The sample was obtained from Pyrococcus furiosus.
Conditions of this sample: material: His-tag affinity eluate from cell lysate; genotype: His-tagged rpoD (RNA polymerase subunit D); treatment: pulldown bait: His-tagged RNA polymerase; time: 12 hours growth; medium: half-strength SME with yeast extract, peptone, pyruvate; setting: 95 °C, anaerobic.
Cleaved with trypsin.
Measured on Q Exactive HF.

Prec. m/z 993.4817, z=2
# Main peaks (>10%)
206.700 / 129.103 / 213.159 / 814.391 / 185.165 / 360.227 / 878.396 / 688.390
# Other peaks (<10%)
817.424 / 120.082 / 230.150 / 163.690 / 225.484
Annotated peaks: y7 (878.396); b2 (213.159); b3 (360.227); b6 (688.390); y1-H2O (129.103); y2-CH4SO (230.150); y7-CH4SO (814.391); a2 (185.165); imm. F (120.082)
Top candidate: VIFAKEEYQPTQEEM(ox)K
Chance of being right: 0.90
Modifications: oxidation on M15; Molecular formula: C88H136N20O30S; Theoretical neutral mass: 1984.9452 Da; Bond coverage: 4 of 15; Source protein: DNA-directed RNA polymerase subunit Rpo4 (rpo4, Q8U216); Position in protein: 94-109; Precursor neutral mass: 1984.949 Da; Order not fixed by the main ion series: V1-I2, A4-E6, E7-Q9, P10-K16